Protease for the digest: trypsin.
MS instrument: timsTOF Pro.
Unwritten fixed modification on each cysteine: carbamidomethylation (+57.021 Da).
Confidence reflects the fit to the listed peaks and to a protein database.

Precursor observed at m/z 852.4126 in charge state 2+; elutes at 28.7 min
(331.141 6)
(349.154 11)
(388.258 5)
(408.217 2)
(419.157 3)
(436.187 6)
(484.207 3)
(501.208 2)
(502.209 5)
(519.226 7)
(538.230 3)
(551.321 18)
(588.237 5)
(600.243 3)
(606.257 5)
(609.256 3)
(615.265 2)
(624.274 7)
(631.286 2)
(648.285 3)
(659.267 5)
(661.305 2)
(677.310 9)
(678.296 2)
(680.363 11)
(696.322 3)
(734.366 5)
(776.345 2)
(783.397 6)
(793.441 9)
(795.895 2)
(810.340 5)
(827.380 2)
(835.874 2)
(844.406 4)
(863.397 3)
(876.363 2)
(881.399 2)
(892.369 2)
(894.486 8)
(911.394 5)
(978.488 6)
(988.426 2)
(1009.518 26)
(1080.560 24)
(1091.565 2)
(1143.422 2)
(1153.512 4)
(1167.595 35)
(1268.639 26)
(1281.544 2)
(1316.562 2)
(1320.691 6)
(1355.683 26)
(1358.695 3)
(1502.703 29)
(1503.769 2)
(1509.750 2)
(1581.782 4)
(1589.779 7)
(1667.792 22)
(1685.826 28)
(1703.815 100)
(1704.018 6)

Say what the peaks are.
y3 +LQK at 388.258 | y4 +Y at 551.321 | y5 +E at 680.363 | y6 +L at 793.441 | y7 +T at 894.486 | y8 +D at 1009.518 | y9 +A at 1080.560 | y10 +S at 1167.595 | y11 +T at 1268.639 | y12 +S at 1355.683 | y14 +SF at 1589.779 | b3 +NSF at 349.154 | b4 +S at 436.187 | b6 +TS at 624.274 | b8 +AD at 810.340 | b11 +TLE at 1153.512 | b12 +Y at 1316.562 | b3-H2O at 331.141 | b4-NH3 at 419.157 | b5-H2O at 519.226 | b6-H2O at 606.257 | precursor at 1703.815

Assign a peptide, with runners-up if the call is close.
1) NSFSTSADTLEYLQK (confidence 99%)

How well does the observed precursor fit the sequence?
Calculated m/z: 852.4098; error: +3.3 ppm.

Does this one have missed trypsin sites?
Zero.

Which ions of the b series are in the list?
b3, b4, b6, b8, b11 and b12.

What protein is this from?
Uncharacterized protein (L914_17635, W2MGI8), residues 163 to 177; the same sequence is also encoded elsewhere (other genes: 3).